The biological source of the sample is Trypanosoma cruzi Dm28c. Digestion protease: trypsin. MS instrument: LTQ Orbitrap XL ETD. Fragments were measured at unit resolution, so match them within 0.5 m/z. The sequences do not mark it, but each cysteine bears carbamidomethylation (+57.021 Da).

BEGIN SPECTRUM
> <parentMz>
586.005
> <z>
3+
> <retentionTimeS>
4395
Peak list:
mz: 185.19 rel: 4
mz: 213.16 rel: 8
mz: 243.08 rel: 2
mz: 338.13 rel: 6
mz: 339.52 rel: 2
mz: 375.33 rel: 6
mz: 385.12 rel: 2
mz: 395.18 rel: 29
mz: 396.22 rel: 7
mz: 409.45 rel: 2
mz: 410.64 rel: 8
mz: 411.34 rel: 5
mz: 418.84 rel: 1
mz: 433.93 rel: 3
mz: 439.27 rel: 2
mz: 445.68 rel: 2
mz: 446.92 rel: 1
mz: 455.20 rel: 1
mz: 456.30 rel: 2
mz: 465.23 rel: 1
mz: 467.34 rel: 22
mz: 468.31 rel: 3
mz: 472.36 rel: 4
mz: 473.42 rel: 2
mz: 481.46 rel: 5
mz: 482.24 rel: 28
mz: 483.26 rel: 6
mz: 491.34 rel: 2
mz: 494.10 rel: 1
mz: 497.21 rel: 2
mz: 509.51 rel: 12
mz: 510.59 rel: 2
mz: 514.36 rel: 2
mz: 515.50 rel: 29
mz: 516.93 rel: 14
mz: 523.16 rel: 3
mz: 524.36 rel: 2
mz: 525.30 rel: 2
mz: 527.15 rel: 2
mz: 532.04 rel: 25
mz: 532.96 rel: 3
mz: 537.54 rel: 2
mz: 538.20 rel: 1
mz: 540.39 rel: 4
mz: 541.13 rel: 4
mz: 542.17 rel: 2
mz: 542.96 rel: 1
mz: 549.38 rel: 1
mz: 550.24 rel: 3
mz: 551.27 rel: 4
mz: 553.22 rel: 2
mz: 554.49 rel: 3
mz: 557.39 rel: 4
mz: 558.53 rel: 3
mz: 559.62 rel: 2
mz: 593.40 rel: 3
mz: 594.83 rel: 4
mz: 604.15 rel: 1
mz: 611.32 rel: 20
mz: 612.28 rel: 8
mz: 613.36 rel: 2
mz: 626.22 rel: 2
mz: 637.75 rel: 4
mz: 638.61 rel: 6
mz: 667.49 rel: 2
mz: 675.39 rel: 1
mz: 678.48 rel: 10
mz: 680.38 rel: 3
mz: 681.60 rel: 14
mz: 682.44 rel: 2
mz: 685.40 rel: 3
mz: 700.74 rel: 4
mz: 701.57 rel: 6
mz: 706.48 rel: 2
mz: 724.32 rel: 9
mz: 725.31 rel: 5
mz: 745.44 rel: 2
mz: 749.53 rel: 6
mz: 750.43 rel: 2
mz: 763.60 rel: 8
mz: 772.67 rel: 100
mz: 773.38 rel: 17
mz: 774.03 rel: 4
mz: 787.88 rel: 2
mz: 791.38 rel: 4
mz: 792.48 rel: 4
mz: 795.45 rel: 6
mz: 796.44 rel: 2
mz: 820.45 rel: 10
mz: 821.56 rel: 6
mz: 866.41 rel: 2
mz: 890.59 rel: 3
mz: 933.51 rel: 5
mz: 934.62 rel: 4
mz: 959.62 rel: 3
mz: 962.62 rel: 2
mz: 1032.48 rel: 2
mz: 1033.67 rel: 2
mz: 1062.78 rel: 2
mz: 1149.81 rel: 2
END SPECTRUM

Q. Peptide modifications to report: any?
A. No, there is none to report.

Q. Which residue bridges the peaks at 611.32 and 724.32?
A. Peak-to-peak difference 113.00; matches leucine or isoleucine (L/I), residue mass 113.08.

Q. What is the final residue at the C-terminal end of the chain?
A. Arginine, written R.

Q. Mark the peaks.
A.
* 338.13 = y2 +YR
* 395.18 = y3 +G
* 482.24 = y4 +S
* 611.32 = y5 +E
* 724.32 = y6 +L
* 795.45 = y7 +A
* 866.41 = y8 +A
* 772.67 = y15²⁺
* 213.16 = b2 +VI
* 678.48 = b7
* 890.59 = b9 +LV
* 516.93 = b11²⁺ +AA
* 681.60 = b14²⁺ +LES
* 185.19 = a2
* 820.45 = y16-NH3²⁺ or y16-H2O²⁺
* 612.28 = y5 M+1
* 725.31 = y6 M+1
* 796.44 = y7 M+1

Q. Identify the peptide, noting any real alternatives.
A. VIPPSLALVAALESGYR (0.99)